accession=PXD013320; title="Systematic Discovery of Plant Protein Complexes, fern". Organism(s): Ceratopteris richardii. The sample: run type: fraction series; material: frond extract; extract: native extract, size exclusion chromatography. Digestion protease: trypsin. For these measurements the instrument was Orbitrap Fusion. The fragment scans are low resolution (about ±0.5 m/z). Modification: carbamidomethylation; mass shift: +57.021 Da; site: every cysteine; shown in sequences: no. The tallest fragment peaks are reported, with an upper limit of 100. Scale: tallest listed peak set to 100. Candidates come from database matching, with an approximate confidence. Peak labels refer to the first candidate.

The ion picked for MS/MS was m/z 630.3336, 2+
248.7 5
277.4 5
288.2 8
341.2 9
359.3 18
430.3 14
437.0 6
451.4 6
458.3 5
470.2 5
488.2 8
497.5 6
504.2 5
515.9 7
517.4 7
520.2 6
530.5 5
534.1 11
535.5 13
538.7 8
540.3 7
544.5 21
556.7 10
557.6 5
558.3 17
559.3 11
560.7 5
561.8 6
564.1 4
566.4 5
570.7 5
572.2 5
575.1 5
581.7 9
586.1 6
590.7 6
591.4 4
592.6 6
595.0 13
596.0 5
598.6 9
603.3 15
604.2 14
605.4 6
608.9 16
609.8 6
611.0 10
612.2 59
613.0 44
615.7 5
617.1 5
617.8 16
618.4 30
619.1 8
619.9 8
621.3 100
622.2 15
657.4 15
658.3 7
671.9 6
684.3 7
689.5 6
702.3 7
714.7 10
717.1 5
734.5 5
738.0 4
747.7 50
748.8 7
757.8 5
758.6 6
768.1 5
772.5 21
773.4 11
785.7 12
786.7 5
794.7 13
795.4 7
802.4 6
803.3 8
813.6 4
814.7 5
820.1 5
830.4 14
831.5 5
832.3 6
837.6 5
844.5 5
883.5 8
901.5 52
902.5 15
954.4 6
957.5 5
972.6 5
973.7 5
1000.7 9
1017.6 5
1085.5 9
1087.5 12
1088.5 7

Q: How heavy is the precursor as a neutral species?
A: Computed: 1258.653 Da. Method: (m/z − 1.00728) × 2.

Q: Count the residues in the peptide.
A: The peptide is 12 residues long.

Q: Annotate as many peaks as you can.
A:
y2 +IR 288.2
y4 +AA 430.3
y5 +Q 558.3
y6 +V 657.4
y7 +D 772.5
y8 +E 901.5
y10 +SV 1087.5
y10^2 544.5
y11^2 +T 595.0
b5 488.2
b6 +D 603.3
b7 +V 702.3
b8 +Q 830.4
b10 +AA 972.6
b11 +I 1085.5
y5-H2O 540.3
b5-H2O 470.2
b7-H2O 684.3
b10-H2O 954.4
a8 802.4
b4-H2O or y3-H2O 341.2
y3 or b4 359.3
p-H2O^2 621.3
y6+i 658.3
y7+i 773.4
b8+i 831.5
y8+i 902.5
y10+i 1088.5

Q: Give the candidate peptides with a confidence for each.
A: ATSVEDVQAAIR
ID confidence: secure, 99%
Other contenders: none close

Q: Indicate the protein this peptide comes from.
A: FAD-binding PCMH-type domain-containing protein (KP509_10G012600, A0A8T2TZ37), residues 140 to 151.

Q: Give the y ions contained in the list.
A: y2, y4, y5, y6, y7, y8, y10 and y11.